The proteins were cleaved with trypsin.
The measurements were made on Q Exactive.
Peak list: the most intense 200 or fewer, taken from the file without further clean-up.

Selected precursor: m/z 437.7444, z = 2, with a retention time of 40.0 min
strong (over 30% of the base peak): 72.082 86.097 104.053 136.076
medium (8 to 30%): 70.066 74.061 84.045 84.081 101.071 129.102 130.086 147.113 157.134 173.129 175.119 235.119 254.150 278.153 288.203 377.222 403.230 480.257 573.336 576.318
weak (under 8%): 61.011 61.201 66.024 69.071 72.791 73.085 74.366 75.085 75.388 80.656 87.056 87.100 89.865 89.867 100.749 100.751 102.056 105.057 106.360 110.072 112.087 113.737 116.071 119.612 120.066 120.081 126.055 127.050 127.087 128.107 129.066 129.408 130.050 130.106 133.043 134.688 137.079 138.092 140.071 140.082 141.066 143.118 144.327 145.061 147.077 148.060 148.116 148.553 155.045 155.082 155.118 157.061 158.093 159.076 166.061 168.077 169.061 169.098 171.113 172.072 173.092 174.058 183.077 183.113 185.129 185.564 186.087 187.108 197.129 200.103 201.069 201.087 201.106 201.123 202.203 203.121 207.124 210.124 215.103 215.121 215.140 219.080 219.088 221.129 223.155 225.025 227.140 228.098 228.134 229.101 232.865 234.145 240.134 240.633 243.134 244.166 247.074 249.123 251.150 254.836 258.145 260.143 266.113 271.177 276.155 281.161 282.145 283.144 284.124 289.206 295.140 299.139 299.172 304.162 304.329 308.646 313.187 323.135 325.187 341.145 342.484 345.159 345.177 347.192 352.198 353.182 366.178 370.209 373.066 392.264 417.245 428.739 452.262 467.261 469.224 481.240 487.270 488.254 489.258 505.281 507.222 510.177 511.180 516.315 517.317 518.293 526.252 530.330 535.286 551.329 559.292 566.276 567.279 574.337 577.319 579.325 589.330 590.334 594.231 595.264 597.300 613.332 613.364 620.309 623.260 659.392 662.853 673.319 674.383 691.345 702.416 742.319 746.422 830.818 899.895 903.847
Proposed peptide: QGIAQVMK, 99%
Elemental formula: C37H67N11O11S
Intensity explained: 54%
Bonds covered: 7 of 7
Precursor neutral mass: 873.474 Da
Residues the ladder does not order: none
Annotation: [(147.11, "y1 +K"), (278.15, "y2 +M"), (377.22, "y3 +V"), (505.28, "y4 +Q"), (576.32, "y5 +A"), (746.42, "y7 +GI"), (186.09, "b2 +QG"), (299.17, "b3 +I"), (370.21, "b4 +A"), (129.10, "y1-H2O"), (130.09, "y1-NH3"), (260.14, "y2-H2O"), (487.27, "y4-H2O"), (488.25, "y4-NH3"), (559.29, "y5-NH3"), (168.08, "b2-H2O"), (169.06, "b2-NH3"), (281.16, "b3-H2O"), (282.15, "b3-NH3"), (352.20, "b4-H2O"), (353.18, "b4-NH3"), (480.26, "b5-H2O"), (481.24, "b5-NH3"), (579.33, "b6-H2O"), (101.07, "a1"), (158.09, "a2"), (271.18, "a3"), (428.74, "precursor-H2O++"), (143.12, "internal GI-CO"), (157.13, "internal IA-CO"), (171.11, "internal GI"), (185.13, "internal IA"), (200.10, "internal AQ"), (228.13, "internal QV"), (313.19, "internal IAQ"), (72.08, "V immonium"), (84.05, "Q-NH3 immonium"), (84.08, "K-NH3 immonium"), (86.10, "L/I immonium"), (104.05, "M immonium"), (73.09, "V immonium 13C"), (87.10, "L/I immonium 13C"), (105.06, "M immonium 13C"), (148.12, "y1 13C"), (201.11, "internal AQ 13C"), (489.26, "y4-NH3 13C"), (577.32, "y5 13C")]